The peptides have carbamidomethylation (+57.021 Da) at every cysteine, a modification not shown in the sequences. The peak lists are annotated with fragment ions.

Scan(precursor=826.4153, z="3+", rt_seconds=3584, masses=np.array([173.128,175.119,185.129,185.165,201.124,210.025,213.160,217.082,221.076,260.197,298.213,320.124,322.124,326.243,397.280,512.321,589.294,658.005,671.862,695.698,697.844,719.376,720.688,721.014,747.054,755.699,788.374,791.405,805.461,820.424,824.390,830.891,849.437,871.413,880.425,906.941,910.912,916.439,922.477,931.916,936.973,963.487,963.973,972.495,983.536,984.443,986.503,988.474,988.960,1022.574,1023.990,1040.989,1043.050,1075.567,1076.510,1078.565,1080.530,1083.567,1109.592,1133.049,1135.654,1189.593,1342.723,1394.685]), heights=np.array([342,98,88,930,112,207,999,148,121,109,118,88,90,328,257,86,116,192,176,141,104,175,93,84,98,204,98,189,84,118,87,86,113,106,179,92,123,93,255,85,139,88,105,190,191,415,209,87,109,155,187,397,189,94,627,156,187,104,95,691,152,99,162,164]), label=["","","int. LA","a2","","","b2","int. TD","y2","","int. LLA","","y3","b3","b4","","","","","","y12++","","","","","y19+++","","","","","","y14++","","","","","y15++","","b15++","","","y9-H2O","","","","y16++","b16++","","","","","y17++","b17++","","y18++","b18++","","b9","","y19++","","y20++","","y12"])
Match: VLLALFCHEPCRPLHQLATDS, 0.99
Mods: only the fixed ones
Share of listed intensity explained: 57%
Backbone bonds with an ion: 13 of 20
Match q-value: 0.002
Protein: Transcription intermediary factor 1-beta (TRIM28, Q13263)
Species: Homo sapiens
Measured neutral mass: 2476.224 Da

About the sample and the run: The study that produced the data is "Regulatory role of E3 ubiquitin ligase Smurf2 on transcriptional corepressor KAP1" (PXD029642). The sample was prepared from Homo sapiens. Sample details: strain: HEK293T; material: cells; genotype: FLAG-KAP1 overexpression. Enzymatic digestion was performed using trypsin. Setup: Q Exactive, HCD.